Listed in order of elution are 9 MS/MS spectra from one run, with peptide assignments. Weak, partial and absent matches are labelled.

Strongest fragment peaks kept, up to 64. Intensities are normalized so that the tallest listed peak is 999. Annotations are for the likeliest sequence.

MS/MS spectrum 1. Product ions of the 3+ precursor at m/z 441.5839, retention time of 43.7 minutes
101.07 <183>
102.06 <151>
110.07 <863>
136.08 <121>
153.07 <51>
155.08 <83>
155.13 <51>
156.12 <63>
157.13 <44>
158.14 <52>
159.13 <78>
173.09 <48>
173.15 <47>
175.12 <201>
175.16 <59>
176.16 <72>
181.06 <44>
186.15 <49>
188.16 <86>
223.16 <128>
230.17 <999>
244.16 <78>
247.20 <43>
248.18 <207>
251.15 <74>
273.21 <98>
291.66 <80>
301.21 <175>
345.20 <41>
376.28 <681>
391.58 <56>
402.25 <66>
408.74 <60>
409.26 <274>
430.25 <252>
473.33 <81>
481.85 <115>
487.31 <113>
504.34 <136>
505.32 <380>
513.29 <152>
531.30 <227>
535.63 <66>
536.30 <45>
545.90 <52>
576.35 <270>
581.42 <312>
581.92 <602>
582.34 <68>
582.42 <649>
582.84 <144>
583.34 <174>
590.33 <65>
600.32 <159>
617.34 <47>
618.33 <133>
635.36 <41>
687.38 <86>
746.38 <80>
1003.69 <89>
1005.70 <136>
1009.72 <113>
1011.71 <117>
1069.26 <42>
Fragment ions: {"whole tag": 230.17, "y1": 376.28, "y2": 505.32, "y3": 576.35, "b2": 430.25, "b3": 531.30, "imm(Q)": 101.07, "b1": 301.21, "b4-H2O": 600.32, "b3-H2O": 513.29, "imm(E)": 102.06, "b4": 618.33, "y2-H2O": 487.31, "a1": 273.21, "y4-NH3": 687.38, "b5": 746.38, "y2-H2O 2+": 244.16, "a2": 402.25, "a4": 590.33}
Ranking:
1) [TMT6plex]-AETSQAEK[TMT6plex] via the M+1 peak: 99%
Theoretical neutral mass: 1320.7291 Da | Matched intensity: 42% | Backbone bonds with an ion: 7 of 7

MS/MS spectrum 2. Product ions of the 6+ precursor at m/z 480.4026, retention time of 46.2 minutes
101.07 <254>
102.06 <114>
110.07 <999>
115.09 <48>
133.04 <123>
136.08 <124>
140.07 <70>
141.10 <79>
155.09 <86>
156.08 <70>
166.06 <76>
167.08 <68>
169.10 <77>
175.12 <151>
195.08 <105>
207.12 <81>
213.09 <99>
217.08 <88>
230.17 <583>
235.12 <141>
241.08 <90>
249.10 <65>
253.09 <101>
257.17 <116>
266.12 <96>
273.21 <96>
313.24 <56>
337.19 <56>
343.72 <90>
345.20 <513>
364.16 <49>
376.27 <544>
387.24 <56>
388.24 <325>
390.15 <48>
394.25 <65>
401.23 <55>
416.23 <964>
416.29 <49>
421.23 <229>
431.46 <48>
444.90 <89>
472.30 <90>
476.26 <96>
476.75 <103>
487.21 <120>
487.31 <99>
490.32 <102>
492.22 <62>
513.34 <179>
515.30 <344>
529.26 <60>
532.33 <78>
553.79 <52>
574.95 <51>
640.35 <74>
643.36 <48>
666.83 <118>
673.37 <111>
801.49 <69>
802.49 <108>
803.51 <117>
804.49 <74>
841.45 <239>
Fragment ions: {"imm(H)": 110.07, "b2": 416.23, "whole tag": 230.17, "y1": 376.27, "b1": 345.20, "b3": 515.30, "a2": 388.24, "imm(Q)": 101.07, "y5": 841.45, "y5 2+": 421.23, "y2": 513.34, "PH internal": 235.12, "imm(C(cam))": 133.04, "PHHD internal": 487.21, "y9 2+": 666.83, "y2 2+": 257.17, "imm(E)": 102.06, "y3": 673.37, "y6-NH3 2+": 476.75, "HD internal": 253.09, "a3": 487.31, "DP internal": 213.09, "HQ internal": 266.12, "y9 3+": 444.90, "TD internal": 217.08, "PH-CO internal": 207.12, "AP-CO internal": 141.10, "AP internal": 169.10, "y3 2+": 337.19, "y7 2+": 553.79, "PEH internal": 364.16, "b4": 643.36, "HHD internal": 390.15}
Ranking:
1) [TMT6plex]-DAVQETDAPHHDPEHQPAC[Carbamidomethyl]HK[TMT6plex]: 99%
Theoretical neutral mass: 2876.3666 Da | Matched intensity: 75% | Backbone bonds with an ion: 10 of 20 | Specificity: one end was not made by the enzyme

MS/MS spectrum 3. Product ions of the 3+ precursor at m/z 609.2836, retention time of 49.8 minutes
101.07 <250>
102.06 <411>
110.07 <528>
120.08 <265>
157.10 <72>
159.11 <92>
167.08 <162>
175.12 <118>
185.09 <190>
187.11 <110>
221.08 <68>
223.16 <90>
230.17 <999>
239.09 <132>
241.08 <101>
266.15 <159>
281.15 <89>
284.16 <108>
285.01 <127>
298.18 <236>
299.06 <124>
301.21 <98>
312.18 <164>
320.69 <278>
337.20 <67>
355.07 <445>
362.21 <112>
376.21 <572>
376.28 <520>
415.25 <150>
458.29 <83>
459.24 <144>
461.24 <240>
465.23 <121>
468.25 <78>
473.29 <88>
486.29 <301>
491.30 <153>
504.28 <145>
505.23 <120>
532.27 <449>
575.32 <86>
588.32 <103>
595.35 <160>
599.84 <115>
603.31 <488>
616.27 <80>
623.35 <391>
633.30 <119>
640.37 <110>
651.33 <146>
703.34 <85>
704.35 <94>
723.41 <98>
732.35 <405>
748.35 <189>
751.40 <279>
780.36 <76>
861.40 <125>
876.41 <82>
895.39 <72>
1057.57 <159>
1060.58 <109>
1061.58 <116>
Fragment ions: {"whole tag": 230.17, "imm(E)": 102.06, "imm(F)": 120.08, "imm(Q)": 101.07, "y4": 505.23, "y5": 633.30, "y1": 175.12, "a2": 187.11, "y5-NH3": 616.27, "y6": 780.36, "y7": 895.39}
Ranking:
1) VDK[TMT6plex]DDEDFQESNR: 70%

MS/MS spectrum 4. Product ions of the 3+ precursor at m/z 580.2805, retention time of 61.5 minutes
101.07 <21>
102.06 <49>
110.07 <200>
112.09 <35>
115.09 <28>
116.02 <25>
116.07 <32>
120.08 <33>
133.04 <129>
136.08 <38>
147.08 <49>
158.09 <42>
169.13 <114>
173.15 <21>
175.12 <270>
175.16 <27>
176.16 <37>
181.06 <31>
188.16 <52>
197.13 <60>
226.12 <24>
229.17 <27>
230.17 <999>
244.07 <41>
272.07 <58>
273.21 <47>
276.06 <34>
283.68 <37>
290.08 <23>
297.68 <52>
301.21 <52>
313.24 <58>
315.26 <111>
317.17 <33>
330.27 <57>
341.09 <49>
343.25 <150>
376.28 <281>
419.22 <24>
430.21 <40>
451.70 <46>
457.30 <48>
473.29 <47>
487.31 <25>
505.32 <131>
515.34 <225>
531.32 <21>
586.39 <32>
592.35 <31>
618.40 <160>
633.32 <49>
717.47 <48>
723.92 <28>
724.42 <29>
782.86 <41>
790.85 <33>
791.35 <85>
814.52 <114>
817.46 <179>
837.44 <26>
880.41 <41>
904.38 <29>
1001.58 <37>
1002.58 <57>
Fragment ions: no assignments
Ranking: no reliable match

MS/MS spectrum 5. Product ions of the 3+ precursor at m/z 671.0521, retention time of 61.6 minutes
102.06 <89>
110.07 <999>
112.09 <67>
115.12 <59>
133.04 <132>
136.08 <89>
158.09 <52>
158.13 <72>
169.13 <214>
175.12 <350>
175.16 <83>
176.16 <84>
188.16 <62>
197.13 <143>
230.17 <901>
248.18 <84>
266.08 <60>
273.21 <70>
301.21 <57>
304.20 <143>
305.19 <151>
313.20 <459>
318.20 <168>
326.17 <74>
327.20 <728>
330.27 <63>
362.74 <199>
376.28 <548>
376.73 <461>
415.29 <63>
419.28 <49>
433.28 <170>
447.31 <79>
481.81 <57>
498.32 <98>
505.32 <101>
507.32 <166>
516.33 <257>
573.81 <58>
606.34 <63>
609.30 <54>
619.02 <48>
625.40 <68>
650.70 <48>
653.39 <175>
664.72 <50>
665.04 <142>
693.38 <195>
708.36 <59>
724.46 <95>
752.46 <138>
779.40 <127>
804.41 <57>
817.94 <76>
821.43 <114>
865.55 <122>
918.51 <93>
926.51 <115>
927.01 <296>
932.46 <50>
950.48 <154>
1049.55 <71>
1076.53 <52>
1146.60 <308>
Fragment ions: {"imm(H)": 110.07, "whole tag": 230.17, "b4 2+": 327.20, "y1": 376.28, "b5 2+": 376.73, "y8": 1146.60, "b3": 516.33, "PV-CO internal": 169.13, "y4": 693.38, "b4": 653.39, "b6 2+": 433.28, "b4-H2O 2+": 318.20, "y2": 507.32, "y6": 950.48, "PV internal": 197.13, "precursor-H2O 3+": 665.04, "b5": 752.46, "b6": 865.55, "y5": 821.43, "b3-H2O": 498.32, "a5": 724.46, "imm(E)": 102.06, "PVE internal": 326.17, "y7": 1049.55, "a4": 625.40, "a1": 330.27, "b2": 415.29, "y8 2+": 573.81, "y5-NH3": 804.41, "b7 2+": 481.81, "y6-H2O": 932.46}
Ranking:
1) [TMT6plex]-KGTHVLPVEQGEMK[TMT6plex]: 60%
2) K[TMT6plex]GTHVLPVEQGEMK[TMT6plex]: 35%
Protein match: Alpha-2-macroglobulin (A2M, A0A8C0PDB0) | Protein positions: 508-521

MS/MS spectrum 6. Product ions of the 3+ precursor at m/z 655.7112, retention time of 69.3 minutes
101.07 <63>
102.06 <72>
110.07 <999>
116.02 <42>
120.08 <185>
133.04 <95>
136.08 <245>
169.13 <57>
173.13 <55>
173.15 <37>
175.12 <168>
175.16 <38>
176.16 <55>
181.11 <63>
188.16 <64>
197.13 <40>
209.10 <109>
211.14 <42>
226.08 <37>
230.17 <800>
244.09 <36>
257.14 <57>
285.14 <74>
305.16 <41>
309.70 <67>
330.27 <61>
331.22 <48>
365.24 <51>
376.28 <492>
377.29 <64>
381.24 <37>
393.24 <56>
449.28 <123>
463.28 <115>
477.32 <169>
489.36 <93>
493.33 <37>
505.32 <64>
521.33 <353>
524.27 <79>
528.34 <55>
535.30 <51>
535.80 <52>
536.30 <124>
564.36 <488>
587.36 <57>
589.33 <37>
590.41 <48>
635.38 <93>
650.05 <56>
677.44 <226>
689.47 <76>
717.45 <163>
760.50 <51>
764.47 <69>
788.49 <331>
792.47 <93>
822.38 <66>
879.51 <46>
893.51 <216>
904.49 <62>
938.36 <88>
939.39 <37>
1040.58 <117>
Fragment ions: {"imm(H)": 110.07, "whole tag": 230.17, "y1": 376.28, "b2": 521.33, "b5": 788.49, "imm(Y)": 136.08, "y4": 677.44, "y6": 893.51, "imm(F)": 120.08, "b4": 717.45, "y7": 1040.58, "b6 2+": 463.28, "AH internal": 209.10, "y2": 489.36, "y5": 792.47, "HF internal": 285.14, "b3 2+": 309.70, "AH-CO internal": 181.11, "a1": 330.27, "PV-CO internal": 169.13, "HF-CO internal": 257.14, "y3": 590.41, "PV internal": 197.13, "a2": 493.33, "y8 2+": 589.33}
Ranking:
1) K[TMT6plex]YPVAHFTDSTLK[TMT6plex]: 95%
2) [TMT6plex]-KYPVAHFTDSTLK[TMT6plex]: 5%
Theoretical neutral mass: 1964.1137 Da | Matched intensity: 63% | Backbone bonds with an ion: 11 of 12 | Protein match: Serpin family G member 1 (SERPING1, A0A8P0NZC4) | Protein positions: 457-469

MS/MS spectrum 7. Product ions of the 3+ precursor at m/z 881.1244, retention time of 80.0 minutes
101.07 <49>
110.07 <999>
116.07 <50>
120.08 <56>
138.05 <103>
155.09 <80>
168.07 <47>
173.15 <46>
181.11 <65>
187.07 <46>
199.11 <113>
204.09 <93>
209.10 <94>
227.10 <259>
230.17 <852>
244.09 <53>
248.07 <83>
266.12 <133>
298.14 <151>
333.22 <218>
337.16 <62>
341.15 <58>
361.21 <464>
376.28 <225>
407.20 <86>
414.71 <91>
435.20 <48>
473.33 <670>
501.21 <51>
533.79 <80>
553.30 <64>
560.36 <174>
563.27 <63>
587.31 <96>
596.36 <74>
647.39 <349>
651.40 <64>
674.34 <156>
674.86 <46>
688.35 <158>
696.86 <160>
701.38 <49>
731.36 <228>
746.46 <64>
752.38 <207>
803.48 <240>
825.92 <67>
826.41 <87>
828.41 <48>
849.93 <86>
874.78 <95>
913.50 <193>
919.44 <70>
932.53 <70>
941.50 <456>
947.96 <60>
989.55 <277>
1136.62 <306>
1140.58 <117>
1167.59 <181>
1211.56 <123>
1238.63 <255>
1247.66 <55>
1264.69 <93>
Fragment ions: {"imm(H)": 110.07, "whole tag": 230.17, "y2": 473.33, "b1": 361.21, "b7": 941.50, "y4": 647.39, "y9": 1136.62, "y8": 989.55, "PE internal": 227.10, "b10": 1238.63, "y6": 803.48, "b5": 731.36, "y1": 376.28, "a1": 333.22, "b12 2+": 752.38, "a7": 913.50, "b9": 1167.59, "y3": 560.36, "b11 2+": 688.35, "b4": 674.34, "PEA internal": 298.14, "HQ internal": 266.12, "PE-CO internal": 199.11, "b3": 587.31, "precursor-NH3 3+": 874.78, "AH internal": 209.10, "y10": 1264.69, "y14 2+": 849.93, "y7": 932.53, "b13 2+": 825.92, "AH-CO internal": 181.11, "y5": 746.46, "AHQ internal": 337.16, "imm(F)": 120.08, "y10-NH3": 1247.66, "GEG internal": 244.09, "imm(Q)": 101.07, "y11 2+": 701.38, "b6": 828.41, "PEAH internal": 435.20, "GE internal": 187.07}
Ranking:
1) [TMT6plex]-MPESGPLPEAHQFGEGVSSPK[TMT6plex] via the M+2 peak: 99%
Theoretical neutral mass: 2638.3467 Da | Matched intensity: 82% | Backbone bonds with an ion: 18 of 20

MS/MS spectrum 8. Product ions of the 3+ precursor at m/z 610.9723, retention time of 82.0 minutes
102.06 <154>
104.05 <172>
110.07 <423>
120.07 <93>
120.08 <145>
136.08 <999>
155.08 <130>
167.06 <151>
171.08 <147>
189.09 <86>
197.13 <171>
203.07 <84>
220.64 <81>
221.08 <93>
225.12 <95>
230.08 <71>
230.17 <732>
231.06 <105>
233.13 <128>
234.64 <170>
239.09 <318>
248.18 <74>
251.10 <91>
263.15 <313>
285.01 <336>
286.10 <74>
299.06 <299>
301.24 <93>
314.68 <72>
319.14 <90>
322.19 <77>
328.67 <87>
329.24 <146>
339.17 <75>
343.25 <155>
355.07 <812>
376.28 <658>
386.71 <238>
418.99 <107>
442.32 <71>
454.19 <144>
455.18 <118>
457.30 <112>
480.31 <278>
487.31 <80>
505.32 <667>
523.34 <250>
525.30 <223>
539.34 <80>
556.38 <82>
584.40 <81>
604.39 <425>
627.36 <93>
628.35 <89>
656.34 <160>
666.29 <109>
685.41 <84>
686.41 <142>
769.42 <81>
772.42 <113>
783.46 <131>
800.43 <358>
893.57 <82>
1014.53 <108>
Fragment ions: no assignments
Ranking: no confident match

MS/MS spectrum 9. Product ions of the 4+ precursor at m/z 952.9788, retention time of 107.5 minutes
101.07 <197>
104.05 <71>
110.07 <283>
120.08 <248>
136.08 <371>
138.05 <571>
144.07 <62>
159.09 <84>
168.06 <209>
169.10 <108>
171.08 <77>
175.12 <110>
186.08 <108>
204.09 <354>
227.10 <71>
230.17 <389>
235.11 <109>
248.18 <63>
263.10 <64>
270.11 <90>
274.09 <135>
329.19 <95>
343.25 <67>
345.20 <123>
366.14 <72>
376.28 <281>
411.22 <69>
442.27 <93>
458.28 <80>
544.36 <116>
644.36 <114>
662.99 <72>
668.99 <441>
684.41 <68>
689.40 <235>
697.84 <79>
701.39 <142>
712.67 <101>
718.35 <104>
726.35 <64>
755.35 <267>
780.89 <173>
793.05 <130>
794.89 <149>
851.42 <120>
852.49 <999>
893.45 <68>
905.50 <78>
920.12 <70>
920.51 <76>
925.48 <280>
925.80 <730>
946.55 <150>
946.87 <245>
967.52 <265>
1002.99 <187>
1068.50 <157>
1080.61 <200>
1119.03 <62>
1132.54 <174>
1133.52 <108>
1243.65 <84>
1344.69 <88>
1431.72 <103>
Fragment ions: {"y8": 852.49, "b17 3+": 668.99, "whole tag": 230.17, "imm(Y)": 136.08, "imm(H)": 110.07, "b19 3+": 755.35, "y9": 967.52, "y10": 1080.61, "imm(Q)": 101.07, "b17 2+": 1002.99, "b19 2+": 1132.54, "b18 2+": 1068.50, "b13 2+": 794.89, "b4": 701.39, "b20 3+": 793.05, "b1": 345.20, "b14 2+": 851.42, "b3": 644.36, "y1": 175.12, "PA internal": 169.10, "b18 3+": 712.67, "y3": 329.19, "y4": 442.27, "y12": 1344.69, "imm(W)": 159.09, "y11": 1243.65, "b2": 458.28, "b11 2+": 697.84, "imm(M)": 104.05, "PALE internal": 411.22, "y6": 684.41, "y16-H2O 2+": 893.45, "b12 2+": 726.35}
Ranking:
1) [TMT6plex]-DLWGPAASTHEGHITSDMQLSTYLDPALELGPR via the M+1 peak: 99%
Theoretical neutral mass: 3806.8777 Da | Matched intensity: 54% | Backbone bonds with an ion: 21 of 32 | Protein match: ATPase H+ transporting accessory protein 1 (ATP6AP1, A0A8I3QRA4) | Protein positions: 49-81

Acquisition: The biological material was derived from Canis lupus familiaris. CSF proteins (35 µg) reduced, alkylated, acetone-precipitated, trypsin-digested, TMT sixplex labelled with pooled internal standard; nanoLC on 50 cm PepMap C18, 120 min gradient, Q Exactive Plus positive mode DDA Top8 with HCD. Conditions of this sample: material: cerebrospinal fluid. Enzyme used for proteolysis: trypsin. Instrument = Q Exactive Plus.